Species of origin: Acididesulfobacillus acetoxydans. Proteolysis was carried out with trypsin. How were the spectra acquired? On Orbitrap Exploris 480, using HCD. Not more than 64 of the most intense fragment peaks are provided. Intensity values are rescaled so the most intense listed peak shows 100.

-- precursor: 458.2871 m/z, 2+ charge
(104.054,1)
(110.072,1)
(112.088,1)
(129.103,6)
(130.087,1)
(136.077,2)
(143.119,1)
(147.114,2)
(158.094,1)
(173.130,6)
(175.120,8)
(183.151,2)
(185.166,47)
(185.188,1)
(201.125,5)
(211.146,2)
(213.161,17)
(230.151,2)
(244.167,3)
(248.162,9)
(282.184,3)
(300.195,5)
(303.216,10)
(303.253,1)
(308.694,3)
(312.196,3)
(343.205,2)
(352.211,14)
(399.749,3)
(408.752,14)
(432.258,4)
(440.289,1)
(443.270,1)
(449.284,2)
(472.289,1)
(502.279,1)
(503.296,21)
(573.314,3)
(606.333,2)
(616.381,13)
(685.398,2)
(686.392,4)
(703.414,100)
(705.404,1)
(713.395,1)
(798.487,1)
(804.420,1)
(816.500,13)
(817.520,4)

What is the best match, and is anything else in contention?
VLSLAEKR (prob. 0.99)

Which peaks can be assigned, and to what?
- 112.088: R-NH3 immonium
- 158.094: y1-NH3
- 173.130: int. LS-CO
- 175.120: y1
- 185.166: a2
- 201.125: int. LS
- 213.161: b2
- 282.184: b3-H2O
- 300.195: b3
- 303.216: y2
- 308.694: y5 2+
- 343.205: y6-H2O 2+
- 352.211: y6 2+
- 399.749: y7-H2O 2+
- 408.752: y7 2+
- 432.258: y3
- 449.284: prec-H2O 2+
- 503.296: y4
- 616.381: y5
- 685.398: y6-H2O
- 686.392: y6-NH3
- 703.414: y6
- 798.487: y7-H2O
- 816.500: y7

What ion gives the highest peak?
m/z 703.414 is assigned as y6, that is, the last 6 residues (SLAEKR), charge 1+.

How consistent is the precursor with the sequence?
That is an error of +5.2 ppm, since the calculated m/z is 458.2847.

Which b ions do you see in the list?
b2 and b3.